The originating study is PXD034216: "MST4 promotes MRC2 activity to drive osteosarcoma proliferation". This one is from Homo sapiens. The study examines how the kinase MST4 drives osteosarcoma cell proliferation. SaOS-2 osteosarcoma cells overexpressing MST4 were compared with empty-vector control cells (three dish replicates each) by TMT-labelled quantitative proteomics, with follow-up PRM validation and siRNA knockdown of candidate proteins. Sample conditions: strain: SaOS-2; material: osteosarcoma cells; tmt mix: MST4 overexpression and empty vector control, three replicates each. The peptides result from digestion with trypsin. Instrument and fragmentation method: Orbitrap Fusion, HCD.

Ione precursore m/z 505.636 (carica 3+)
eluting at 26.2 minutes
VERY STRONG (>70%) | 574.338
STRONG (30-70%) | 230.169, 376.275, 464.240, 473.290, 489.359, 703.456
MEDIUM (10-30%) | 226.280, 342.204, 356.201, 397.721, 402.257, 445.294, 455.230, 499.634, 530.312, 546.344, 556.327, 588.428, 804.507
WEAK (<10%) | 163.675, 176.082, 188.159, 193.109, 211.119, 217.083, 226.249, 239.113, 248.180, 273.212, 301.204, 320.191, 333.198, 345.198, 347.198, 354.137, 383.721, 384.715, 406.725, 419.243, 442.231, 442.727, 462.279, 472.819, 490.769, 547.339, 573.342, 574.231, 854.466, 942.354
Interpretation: [TMT6plex]-ATATHTDVLK[TMT6plex], 99%
Modified residues: a TMT 6/10/11-plex tag on the N-terminus and a TMT 6/10/11-plex tag on K10
Formula: C61[13C]8H117N15[15N]2O20
Matched intensity: 78%
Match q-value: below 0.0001
Source protein: Nucleolar protein 6 (NOL6, Q9H6R4)
Position in protein: 779-788
Protein's organism: Homo sapiens
Assignments:
* 574.338 = b4
* 489.359 = y2
* 376.275 = y1
* 473.290 = b3
* 464.240 = b7^2+
* 230.169 = intact tag
* 703.456 = y4
* 588.428 = y3
* 804.507 = y5
* 556.327 = b4-H2O
* 455.230 = b7-H2O^2+
* 356.201 = b5^2+
* 402.257 = b2
* 546.344 = a4
* 499.634 = p-H2O^3+
* 445.294 = a3
* 397.721 = b6-H2O^2+
* 239.113 = internal TH
* 301.204 = b1
* 217.083 = internal TD
* 347.198 = b5-H2O^2+
* 406.725 = b6^2+
* 462.279 = y6-H2O^2+
* 273.212 = a1
* 211.119 = internal TH-CO